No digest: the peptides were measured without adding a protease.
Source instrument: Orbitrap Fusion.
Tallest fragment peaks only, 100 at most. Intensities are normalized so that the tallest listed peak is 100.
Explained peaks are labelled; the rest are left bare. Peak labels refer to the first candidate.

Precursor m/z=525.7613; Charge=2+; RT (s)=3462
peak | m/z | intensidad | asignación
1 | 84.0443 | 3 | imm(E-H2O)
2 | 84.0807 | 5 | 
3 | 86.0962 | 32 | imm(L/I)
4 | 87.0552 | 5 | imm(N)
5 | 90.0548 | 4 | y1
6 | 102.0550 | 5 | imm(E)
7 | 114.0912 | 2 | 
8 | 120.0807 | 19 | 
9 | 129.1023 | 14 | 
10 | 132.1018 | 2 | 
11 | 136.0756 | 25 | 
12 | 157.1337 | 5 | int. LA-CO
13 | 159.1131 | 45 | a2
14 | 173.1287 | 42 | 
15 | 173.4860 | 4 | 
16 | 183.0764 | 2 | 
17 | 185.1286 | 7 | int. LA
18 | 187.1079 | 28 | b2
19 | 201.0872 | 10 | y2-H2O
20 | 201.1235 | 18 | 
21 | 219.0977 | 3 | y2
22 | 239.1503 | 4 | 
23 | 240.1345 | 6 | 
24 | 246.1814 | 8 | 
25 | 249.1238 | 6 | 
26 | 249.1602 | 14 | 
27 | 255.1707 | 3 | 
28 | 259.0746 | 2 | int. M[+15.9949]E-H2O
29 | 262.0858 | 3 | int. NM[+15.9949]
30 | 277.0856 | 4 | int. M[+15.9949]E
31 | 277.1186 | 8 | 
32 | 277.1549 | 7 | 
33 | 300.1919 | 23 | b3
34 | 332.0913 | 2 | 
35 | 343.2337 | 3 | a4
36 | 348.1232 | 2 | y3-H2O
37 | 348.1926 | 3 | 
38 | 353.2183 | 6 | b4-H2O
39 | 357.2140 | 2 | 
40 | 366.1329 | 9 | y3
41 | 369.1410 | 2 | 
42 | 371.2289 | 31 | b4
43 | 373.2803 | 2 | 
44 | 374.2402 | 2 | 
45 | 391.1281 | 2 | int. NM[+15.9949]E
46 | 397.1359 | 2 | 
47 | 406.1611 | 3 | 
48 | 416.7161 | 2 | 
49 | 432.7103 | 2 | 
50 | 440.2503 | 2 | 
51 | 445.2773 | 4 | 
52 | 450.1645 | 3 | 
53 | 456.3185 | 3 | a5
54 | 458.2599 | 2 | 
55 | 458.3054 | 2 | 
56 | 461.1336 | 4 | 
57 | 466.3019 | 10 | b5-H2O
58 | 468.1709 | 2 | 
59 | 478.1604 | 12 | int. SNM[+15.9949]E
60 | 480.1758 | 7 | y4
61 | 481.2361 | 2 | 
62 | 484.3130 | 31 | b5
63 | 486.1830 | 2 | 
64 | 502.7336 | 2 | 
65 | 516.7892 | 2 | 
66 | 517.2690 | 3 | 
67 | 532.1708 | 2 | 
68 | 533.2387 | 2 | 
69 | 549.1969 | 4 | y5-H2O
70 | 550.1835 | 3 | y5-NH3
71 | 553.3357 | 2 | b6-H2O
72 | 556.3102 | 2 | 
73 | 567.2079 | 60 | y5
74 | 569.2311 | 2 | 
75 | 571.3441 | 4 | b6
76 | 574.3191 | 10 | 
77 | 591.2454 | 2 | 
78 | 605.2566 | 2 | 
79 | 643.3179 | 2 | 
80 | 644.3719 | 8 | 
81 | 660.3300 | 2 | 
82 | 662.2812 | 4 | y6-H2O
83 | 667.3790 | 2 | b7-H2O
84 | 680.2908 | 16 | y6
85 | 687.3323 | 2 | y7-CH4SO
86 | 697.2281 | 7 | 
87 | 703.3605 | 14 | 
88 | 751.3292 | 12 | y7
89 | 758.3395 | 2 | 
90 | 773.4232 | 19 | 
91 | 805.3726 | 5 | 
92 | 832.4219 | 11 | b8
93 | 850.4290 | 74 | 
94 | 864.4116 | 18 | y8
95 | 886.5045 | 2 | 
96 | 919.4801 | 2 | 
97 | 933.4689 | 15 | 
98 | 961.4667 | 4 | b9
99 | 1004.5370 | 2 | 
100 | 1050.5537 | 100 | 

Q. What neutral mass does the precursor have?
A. Result 1049.508 Da; calc: (m/z − 1.00728) × 2.

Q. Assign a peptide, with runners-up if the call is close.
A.
1. SVLAISNM[+15.9949]EA	confident, 99%
Apparently also in the isolation window: SLFEEAQKV (2+, m/z 525.78): b2 201.1235, y2 246.1814, b3 348.1926, y3 374.2402, y4 445.2773, y5 574.3191, y6 703.3605, b7 805.3726, y7 850.4290, b8 933.4689